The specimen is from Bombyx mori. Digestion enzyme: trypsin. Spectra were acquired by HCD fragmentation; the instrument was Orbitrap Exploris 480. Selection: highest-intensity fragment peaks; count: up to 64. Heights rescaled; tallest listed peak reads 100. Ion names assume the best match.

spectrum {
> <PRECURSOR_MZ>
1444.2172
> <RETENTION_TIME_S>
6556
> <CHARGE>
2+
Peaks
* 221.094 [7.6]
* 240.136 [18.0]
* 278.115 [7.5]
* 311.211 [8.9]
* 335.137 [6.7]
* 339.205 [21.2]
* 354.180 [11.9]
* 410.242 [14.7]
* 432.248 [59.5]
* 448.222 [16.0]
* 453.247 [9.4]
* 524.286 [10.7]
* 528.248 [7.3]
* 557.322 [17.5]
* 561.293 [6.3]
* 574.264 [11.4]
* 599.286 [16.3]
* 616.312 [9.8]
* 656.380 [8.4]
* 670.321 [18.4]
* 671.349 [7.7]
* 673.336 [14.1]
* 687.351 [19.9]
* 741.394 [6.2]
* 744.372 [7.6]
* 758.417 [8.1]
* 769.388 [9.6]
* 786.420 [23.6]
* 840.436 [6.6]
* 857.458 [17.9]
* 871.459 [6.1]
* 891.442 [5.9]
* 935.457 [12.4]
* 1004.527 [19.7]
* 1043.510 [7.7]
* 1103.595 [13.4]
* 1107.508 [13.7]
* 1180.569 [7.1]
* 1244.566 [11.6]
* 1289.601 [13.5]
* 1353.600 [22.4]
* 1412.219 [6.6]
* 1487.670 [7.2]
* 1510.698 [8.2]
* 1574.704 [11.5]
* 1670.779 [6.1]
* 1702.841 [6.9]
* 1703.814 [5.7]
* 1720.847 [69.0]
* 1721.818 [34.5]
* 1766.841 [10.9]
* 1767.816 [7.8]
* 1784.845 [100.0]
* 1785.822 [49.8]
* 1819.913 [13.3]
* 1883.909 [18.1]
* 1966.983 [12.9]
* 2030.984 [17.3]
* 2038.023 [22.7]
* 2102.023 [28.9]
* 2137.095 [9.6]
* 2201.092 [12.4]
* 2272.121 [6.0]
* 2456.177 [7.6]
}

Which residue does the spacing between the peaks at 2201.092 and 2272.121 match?
A residue mass of 71.037, that of alanine (A), matches the observed gap of 71.029.

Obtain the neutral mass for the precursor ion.
2886.420 Da, found by subtracting 1.00728 from the m/z and multiplying the difference by 2.

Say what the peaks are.
432.248 [y4]; 561.293 [y5]; 935.457 [y8]; 1107.508 [y10]; 1244.566 [y11]; 1487.670 [y13]; 1574.704 [y14]; 1784.845 [y16]; 1883.909 [y17]; 2030.984 [y18]; 2102.023 [y19]; 2201.092 [y20]; 2272.121 [y21]; 448.222 [b4]; 616.312 [b6]; 687.351 [b7]; 786.420 [b8]; 857.458 [b9]; 1004.527 [b10]; 1103.595 [b11]; 2456.177 [b23]; 871.459 [y8-CH4SO]; 1043.510 [y10-CH4SO]; 1180.569 [y11-CH4SO]; 1510.698 [y14-CH4SO]; 1720.847 [y16-CH4SO]; 1766.841 [y16-H2O]; 1767.816 [y16-NH3]; 1819.913 [y17-CH4SO]; 1966.983 [y18-CH4SO]; 2038.023 [y19-CH4SO]; 2137.095 [y20-CH4SO]; 528.248 [b5-NH3]; 599.286 [b6-NH3]; 670.321 [b7-NH3]; 769.388 [b8-NH3]; 840.436 [b9-NH3]; 1412.219 [precursor-CH4SO++]; 221.094 [int(GY)]; 240.136 [int(PAA)]; 278.115 [int(YN)]; 335.137 [int(GYN)]; 339.205 [int(PAAV)]; 354.180 [int(NPAA)]; 410.242 [int(PAAVA)]

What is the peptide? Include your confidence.
IGYNPAAVAFVPISGWHGDNM(ox)LEPSTK
Confidence in the match: 99%
Also possible: none

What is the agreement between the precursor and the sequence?
From the calculated m/z, 1444.2078, an error of +6.5 ppm follows.